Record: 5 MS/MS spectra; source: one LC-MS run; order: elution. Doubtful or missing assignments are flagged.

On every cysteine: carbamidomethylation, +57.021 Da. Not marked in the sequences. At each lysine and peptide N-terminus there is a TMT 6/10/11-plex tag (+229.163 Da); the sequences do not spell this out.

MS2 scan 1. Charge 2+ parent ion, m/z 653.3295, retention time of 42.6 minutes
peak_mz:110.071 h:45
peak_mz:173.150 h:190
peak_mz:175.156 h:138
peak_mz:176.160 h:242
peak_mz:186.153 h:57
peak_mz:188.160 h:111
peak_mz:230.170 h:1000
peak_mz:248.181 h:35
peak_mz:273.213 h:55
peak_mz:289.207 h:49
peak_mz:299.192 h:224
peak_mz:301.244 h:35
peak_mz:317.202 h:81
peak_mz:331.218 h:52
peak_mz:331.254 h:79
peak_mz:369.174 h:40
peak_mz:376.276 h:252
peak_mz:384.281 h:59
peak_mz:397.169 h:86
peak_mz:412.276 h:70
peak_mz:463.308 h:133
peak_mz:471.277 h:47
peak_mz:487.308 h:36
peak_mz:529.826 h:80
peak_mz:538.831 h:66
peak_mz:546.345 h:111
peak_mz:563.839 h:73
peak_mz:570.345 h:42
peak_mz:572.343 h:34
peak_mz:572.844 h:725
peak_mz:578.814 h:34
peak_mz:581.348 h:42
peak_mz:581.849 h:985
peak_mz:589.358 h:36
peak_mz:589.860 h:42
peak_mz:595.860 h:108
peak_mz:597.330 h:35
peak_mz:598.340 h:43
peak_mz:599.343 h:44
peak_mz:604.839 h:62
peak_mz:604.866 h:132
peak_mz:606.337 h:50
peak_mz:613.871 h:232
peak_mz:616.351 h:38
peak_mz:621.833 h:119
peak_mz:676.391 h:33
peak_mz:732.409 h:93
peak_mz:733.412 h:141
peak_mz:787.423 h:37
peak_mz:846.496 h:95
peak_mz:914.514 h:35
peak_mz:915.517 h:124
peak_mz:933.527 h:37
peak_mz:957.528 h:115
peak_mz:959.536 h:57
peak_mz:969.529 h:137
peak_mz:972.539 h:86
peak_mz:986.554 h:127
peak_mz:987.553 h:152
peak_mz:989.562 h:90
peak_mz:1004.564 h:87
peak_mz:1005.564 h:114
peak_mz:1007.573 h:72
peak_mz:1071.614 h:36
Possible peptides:
  S(ph)LGEM(ox)SK 0.85
Modified residues: phosphorylation on S1 and oxidation on M5
Molecular formula: C46[13C]8H95N10[15N]2O20PS
Source protein: mRNA-decapping enzyme 2, putative (PF3D7_1308900, Q8IEM5)
Precursor neutral mass: 1304.644 Da
Annotation:
whole tag 230.170
a1 369.174
y1 376.276
b1 397.169
b2-H3PO4 412.276
y2 463.308
y3-CH4SO 546.345
b4-H3PO4 598.340
y5-CH4SO 732.409

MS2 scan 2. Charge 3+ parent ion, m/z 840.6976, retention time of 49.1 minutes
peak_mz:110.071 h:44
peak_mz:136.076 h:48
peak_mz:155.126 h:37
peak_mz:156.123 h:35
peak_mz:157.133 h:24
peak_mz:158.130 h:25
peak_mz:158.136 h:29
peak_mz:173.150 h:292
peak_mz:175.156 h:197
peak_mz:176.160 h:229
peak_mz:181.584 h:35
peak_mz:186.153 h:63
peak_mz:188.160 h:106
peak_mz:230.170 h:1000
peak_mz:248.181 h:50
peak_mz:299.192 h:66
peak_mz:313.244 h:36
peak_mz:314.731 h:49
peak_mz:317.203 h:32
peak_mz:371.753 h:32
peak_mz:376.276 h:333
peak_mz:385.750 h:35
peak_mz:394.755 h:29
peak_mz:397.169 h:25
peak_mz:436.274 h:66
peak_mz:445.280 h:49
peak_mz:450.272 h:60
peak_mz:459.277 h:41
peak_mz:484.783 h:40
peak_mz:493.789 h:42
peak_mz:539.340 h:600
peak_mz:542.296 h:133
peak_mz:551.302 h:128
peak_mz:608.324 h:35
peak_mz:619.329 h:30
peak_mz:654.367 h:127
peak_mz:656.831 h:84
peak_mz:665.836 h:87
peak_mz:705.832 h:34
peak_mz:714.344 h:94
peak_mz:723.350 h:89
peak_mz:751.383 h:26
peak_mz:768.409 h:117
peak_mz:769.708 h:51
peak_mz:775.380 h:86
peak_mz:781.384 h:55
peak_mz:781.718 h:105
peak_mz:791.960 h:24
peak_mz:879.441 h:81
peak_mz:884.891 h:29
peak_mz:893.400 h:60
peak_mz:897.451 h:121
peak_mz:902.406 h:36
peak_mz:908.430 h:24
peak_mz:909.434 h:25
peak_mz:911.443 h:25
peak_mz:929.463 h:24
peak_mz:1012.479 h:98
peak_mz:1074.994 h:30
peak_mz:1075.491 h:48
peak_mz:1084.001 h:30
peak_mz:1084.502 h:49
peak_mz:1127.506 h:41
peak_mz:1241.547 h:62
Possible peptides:
  S(ph)KNES(ph)DNDDENDYK 0.99
Modified residues: phosphorylation on S1 and phosphorylation on S5
Molecular formula: C89[13C]12H159N22[15N]3O45P2
Source protein: Kelch domain-containing protein, putative (PF3D7_1468100, Q8IKF6)
Precursor neutral mass: 2519.071 Da
Annotation:
imm Y 136.076
whole tag 230.170
y1 376.276
b3-H3PO4 2+ 385.750
b1 397.169
b4-H3PO4 2+ 450.272
y2 539.340
y3 654.367
y4-NH3 751.383
y4 768.409
y5-H2O 879.441
y5 897.451
y6 1012.479
y7 1127.506
y8 1241.547

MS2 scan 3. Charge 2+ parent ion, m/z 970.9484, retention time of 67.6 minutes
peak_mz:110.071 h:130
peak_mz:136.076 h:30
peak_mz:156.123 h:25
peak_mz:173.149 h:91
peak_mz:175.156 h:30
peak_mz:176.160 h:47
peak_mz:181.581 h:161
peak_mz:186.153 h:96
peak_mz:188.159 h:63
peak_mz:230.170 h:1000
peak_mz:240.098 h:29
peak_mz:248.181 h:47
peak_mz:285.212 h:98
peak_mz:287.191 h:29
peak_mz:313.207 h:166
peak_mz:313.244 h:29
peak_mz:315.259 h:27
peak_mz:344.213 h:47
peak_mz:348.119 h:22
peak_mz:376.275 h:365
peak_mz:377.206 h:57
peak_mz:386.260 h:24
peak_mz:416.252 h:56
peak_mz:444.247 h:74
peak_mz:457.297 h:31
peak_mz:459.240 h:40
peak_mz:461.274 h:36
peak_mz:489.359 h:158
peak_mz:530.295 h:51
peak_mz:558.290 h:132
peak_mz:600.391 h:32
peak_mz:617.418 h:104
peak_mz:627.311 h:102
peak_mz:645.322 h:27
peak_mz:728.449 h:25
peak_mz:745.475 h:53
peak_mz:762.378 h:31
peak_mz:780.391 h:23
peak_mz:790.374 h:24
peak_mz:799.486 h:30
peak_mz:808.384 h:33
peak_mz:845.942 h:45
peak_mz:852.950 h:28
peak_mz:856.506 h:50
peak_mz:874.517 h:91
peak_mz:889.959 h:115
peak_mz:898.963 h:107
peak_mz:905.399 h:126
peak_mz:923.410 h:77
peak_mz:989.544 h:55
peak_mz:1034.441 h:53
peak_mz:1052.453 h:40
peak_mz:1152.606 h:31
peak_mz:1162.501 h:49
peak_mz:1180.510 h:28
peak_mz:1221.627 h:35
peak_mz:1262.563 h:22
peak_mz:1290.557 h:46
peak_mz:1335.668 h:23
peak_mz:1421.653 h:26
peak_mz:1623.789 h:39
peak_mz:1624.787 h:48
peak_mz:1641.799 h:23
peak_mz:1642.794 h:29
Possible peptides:
  M(ox)MNS(ph)YDEQQLK 0.98
Modified residues: oxidation on M1 and phosphorylation on S4
Molecular formula: C73[13C]8H132N17[15N]2O29PS2
Source protein: AP2 domain transcription factor, putative (PF3D7_1239200, Q8I531)
Precursor neutral mass: 1939.882 Da
Annotation:
imm Y 136.076
whole tag 230.170
y1 376.275
b1 377.206
b2-CH4SO 444.247
y2 489.359
b3-CH4SO 558.290
y3-NH3 600.391
y3 617.418
y4-NH3 728.449
y4 745.475
y5-H2O 856.506
y5 874.517
y6 989.544
y7 1152.606
y8-H3PO4 1221.627
y9-H3PO4 1335.668

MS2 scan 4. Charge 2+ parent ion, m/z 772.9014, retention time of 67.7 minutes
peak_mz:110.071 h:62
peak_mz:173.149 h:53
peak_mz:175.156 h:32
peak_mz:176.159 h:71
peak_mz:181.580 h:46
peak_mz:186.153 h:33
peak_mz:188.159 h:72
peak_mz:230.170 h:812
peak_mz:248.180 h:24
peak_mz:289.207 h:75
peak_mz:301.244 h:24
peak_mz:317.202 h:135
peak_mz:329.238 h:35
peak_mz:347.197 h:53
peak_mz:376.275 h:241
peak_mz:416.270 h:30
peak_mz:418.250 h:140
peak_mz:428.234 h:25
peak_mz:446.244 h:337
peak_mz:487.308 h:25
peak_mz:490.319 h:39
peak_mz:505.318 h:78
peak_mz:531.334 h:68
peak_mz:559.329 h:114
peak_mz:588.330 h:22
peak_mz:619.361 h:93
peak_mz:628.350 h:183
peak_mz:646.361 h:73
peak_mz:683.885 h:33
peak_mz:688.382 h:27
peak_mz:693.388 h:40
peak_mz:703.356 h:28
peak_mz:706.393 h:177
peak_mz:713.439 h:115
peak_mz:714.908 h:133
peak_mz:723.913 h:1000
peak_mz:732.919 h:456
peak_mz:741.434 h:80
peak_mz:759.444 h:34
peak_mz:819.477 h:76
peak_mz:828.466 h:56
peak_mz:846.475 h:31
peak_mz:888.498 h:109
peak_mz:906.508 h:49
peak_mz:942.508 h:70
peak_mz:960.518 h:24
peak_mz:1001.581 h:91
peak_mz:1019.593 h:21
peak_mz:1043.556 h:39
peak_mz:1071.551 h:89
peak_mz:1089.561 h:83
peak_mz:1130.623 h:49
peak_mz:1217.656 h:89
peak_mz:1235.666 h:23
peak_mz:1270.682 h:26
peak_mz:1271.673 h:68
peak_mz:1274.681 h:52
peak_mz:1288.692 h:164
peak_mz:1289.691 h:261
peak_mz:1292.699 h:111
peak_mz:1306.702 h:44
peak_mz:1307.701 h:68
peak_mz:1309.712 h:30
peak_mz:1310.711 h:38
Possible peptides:
  SELS(ph)LSNEK 0.90
  SELSLS(ph)NEK 0.10
Positional isomers that this scan does not fully resolve.
Modified residues: phosphorylation on S4
Molecular formula: C57[13C]8H112N13[15N]2O25P
Source protein: VPS13 domain-containing protein, putative (PF3D7_1346400, C0H5H6)
Precursor neutral mass: 1543.788 Da
Annotation for the leading candidate:
whole tag 230.170
a1 289.207
b1 317.202
y1 376.275
a2 418.250
b2-H2O 428.234
b2 446.244
y2-H2O 487.308
y2 505.318
a3 531.334
b3 559.329
y3 619.361
b4-H3PO4 628.350
y4-H2O 688.382
y4 706.393
parent-H3PO4 2+ 723.913
b5-H3PO4 741.434
y5 819.477
b6-H3PO4 828.466
y6-H3PO4 888.498
b7-H3PO4 942.508
y7-H3PO4 1001.581
b8-H3PO4 1071.551
y8-H3PO4 1130.623

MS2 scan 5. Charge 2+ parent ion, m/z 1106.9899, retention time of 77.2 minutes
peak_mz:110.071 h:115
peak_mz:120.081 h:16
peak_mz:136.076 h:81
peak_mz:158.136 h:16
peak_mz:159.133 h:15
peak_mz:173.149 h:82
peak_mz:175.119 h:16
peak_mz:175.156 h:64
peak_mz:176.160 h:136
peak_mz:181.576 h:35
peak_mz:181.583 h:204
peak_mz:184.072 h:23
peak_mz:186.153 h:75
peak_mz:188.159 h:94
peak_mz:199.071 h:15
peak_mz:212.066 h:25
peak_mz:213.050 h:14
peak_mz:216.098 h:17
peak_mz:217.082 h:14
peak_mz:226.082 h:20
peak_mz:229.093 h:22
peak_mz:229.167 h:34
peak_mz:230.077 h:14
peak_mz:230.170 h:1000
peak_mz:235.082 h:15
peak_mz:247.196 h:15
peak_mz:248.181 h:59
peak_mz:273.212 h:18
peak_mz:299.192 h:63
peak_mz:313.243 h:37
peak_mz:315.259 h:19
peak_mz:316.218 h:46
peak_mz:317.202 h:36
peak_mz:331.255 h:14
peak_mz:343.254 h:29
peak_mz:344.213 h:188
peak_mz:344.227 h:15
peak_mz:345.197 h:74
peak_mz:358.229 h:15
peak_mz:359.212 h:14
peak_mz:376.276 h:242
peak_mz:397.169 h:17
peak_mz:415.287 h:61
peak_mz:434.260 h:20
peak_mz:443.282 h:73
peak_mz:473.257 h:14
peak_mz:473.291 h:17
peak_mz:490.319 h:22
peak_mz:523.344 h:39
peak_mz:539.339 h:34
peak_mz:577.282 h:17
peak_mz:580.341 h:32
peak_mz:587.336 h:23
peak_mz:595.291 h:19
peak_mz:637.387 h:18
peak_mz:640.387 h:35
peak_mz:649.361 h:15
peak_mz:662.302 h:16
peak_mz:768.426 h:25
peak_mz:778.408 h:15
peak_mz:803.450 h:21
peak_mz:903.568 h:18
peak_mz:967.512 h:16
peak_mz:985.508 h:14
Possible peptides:
  NVHS(ph)ES(ph)SVSEMNFK 0.30
  NVHS(ph)ESS(ph)VSEMNFK 0.30
  NVHS(ph)ESSVS(ph)EMNFK 0.20
  NVHSES(ph)S(ph)VSEMNFK 0.10
Positional isomers that this scan does not fully resolve.
Source protein: Exported lipase 2 (PF3D7_1001600, Q8IK20)
Precursor neutral mass: 2211.965 Da
Annotation for the leading candidate:
imm H 110.071
imm F 120.081
whole tag 230.170
a1 316.218
b1 344.213
y1 376.276
a2 415.287
b2 443.282
y2 523.344
b3 580.341
y3 637.387
b4-H3PO4 649.361
y4 768.426
b5-H3PO4 778.408

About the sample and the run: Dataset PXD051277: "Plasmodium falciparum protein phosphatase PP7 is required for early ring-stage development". Taxon: Plasmodium falciparum 3D7. The sample: strain: 3D7 DiCre PP7-HA:loxP; material: schizonts (saponin-lysed parasite pellet); medium: RPMI 1640 with Albumax II in human erythrocytes; extract: SMOAC phosphopeptide enrichment, basic reversed-phase fractionation; tmt channels: vehicle (DMSO) vs rapamycin-induced PP7 disruption, 5 each; fraction: fraction 4. Digest: trypsin. Fragmentation was carried out by HCD, with Orbitrap Eclipse as the instrument.